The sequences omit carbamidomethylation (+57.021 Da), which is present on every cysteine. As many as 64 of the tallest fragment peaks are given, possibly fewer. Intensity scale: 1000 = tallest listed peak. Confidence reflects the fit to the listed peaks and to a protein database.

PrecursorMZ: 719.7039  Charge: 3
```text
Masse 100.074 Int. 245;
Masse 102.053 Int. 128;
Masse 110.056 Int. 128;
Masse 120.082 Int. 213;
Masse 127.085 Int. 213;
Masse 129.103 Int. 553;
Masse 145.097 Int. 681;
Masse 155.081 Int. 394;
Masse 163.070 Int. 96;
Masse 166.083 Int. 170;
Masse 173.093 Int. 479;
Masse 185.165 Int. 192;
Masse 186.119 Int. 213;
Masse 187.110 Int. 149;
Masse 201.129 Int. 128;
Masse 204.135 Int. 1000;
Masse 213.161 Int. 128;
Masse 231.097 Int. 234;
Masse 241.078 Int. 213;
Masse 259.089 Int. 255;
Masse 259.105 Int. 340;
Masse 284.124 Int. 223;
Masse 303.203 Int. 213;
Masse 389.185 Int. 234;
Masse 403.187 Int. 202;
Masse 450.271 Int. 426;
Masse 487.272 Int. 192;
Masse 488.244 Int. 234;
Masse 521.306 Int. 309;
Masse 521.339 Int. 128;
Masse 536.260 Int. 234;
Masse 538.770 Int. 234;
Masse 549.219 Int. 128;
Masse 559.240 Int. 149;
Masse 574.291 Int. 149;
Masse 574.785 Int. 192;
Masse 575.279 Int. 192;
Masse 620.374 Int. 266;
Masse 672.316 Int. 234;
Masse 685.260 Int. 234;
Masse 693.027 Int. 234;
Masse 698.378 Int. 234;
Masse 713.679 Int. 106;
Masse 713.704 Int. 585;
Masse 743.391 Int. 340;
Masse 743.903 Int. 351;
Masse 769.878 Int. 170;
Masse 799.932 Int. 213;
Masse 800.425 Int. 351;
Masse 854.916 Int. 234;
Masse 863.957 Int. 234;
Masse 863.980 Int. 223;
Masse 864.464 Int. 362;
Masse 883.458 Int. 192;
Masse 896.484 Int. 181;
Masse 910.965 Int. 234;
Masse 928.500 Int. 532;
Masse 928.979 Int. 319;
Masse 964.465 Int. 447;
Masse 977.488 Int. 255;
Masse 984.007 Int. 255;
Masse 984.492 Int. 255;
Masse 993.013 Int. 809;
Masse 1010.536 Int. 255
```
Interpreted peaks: 204.135 (y(2)), 303.203 (y(3)), 450.271 (y(4)), 521.306 (y(5)), 620.374 (y(6)), 1010.536 (y(9)), 743.391 (y(13)^2), 799.932 (y(14)^2), 863.957 (y(15)^2), 928.500 (y(16)^2), 993.013 (y(17)^2), 173.093 (b(2)), 559.240 (b(5)), 672.316 (b(6)), 800.425 (b(7)), 574.291 (b(10)^2), 977.488 (b(17)^2), 129.103 (y(1)-H2O), 187.110 (y(2)-NH3), 864.464 (y(8)-NH3), 896.484 (y(16)-CH4SO^2), 984.007 (y(17)-H2O^2), 984.492 (y(17)-NH3^2), 155.081 (b(2)-H2O), 284.124 (b(3)-H2O), 883.458 (b(8)-H2O), 145.097 (a(2)), 713.704 (parent-H2O^3), 231.097 (int. TE), 120.082 (immonium F)
Best hit: ATEEQLKTVM[Oxidation]ENFVAFVGK
Confidence in the match: confident, 99%
Elemental formula: C96H153N23O31S | Theoretical neutral mass: 2156.0824 Da | Explained intensity: 59% | Bond coverage: 12 of 18 | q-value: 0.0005

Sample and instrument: Digestion enzyme: trypsin. MS/MS fragmentation: HCD.